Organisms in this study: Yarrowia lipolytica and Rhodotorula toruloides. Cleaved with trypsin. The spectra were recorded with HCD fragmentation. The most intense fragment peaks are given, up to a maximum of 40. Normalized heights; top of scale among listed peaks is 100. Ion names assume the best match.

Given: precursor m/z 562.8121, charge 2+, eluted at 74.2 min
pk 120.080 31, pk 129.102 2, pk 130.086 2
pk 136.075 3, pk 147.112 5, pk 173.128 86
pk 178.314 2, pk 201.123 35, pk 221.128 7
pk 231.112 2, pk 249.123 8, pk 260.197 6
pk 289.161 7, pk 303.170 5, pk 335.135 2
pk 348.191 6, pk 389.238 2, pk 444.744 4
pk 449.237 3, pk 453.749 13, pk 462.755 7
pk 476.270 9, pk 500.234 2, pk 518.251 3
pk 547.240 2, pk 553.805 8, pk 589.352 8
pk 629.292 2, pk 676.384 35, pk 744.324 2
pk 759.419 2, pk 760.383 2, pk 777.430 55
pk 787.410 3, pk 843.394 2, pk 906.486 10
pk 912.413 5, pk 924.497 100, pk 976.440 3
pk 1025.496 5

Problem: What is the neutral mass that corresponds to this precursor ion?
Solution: In daltons, 1123.610, from (m/z − 1.00728) × 2.

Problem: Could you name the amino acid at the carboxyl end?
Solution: K (lysine).

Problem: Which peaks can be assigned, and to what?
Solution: 147.112 y1; 260.197 y2; 389.238 y3; 476.270 y4; 589.352 y5; 676.384 y6; 777.430 y7; 924.497 y8; 462.755 y8^2; 201.123 b2; 348.191 b3; 449.237 b4; 129.102 y1-18; 130.086 y1-17; 759.419 y7-18; 906.486 y8-18; 453.749 y8-18^2; 518.251 b5-18; 173.128 a2; 553.805 parent-18^2; 221.128 FT-28 internal; 231.112 FT-18 internal; 249.123 FT internal; 120.080 imm. F

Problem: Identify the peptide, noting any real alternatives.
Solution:
  SLFTSLSELK [near certain]

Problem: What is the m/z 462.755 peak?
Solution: m/z 462.755 is labelled y8^2, which refers to the last 8 residues (FTSLSELK), charge 2+.

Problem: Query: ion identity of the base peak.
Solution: mz=924.497; ion=y8; description=the last 8 residues (FTSLSELK), charge 1+